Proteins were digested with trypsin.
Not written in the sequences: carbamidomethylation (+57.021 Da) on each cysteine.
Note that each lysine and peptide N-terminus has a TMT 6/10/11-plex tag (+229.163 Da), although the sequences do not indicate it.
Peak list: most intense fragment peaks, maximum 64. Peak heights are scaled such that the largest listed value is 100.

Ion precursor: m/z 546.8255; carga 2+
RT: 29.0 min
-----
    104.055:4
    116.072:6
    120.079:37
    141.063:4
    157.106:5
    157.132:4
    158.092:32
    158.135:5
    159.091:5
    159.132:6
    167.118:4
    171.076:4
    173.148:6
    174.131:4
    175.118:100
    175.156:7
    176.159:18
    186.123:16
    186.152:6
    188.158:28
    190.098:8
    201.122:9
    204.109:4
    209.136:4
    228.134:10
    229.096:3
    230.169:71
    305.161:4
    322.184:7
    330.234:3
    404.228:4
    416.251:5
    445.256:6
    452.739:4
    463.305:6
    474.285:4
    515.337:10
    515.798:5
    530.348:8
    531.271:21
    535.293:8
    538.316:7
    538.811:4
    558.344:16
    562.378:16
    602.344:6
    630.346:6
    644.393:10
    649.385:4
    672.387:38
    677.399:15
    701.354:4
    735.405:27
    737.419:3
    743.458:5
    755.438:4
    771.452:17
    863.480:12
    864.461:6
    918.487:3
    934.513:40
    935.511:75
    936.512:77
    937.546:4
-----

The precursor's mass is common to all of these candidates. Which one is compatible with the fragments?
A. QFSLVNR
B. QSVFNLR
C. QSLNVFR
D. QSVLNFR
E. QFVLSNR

(C)
Tally of matched b and y ions: 2 for A, 3 for B, 8 for C, 5 for D and 2 for E.

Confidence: 0.90
Ion assignments: {"120.079": "Imm-F", "157.106": "y1-H2O", "158.092": "y1-NH3", "175.118": "y1", "230.169": "cleaved tag", "305.161": "y2-NH3", "322.184": "y2", "330.234": "a1", "404.228": "y3-NH3", "445.256": "b2", "530.348": "a3", "535.293": "y4", "538.316": "p-NH3^2", "558.344": "b3", "672.387": "b4", "735.405": "y6", "743.458": "a5", "771.452": "b5"}